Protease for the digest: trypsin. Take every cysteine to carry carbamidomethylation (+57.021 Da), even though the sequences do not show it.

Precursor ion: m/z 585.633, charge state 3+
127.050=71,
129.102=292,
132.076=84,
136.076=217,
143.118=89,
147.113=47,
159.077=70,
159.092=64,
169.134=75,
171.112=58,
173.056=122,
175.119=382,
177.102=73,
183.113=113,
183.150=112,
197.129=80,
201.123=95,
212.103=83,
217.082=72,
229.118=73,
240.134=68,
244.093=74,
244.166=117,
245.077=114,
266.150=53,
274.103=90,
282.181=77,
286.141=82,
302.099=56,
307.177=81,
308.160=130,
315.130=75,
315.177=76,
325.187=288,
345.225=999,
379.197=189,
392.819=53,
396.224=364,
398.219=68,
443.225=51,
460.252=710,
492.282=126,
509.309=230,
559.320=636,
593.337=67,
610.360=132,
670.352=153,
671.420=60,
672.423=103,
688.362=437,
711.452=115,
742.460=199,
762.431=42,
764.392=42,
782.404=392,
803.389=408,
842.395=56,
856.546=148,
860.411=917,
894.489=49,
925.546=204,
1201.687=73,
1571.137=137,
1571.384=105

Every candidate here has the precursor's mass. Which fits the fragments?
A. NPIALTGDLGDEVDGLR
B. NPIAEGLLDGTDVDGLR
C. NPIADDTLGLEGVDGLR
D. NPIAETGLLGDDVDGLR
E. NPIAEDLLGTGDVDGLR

The answer is A.

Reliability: 0.90
Annotation: int LG-CO = 143.118, int TG = 159.077, int LG = 171.112, int GD = 173.056, y1+ = 175.119, int DL-CO = 201.123, b2+ = 212.103, int DE-CO = 217.082, int DL = 229.118, int DE = 245.077, int TGD = 274.103, int PIA = 282.181, int GDL = 286.141, int GDE = 302.099, b3-H2O+ = 307.177, b3-NH3+ = 308.160, b3+ = 325.187, y3+ = 345.225, b4-NH3+ = 379.197, b4+ = 396.224, y4-NH3+ = 443.225, y4+ = 460.252, b5-NH3+ = 492.282, b5+ = 509.309, y5+ = 559.320, b6+ = 610.360, y6-H2O+ = 670.352, y6+ = 688.362, b8-H2O+ = 764.392, b8+ = 782.404, y7+ = 803.389, y8-H2O+ = 842.395, y8+ = 860.411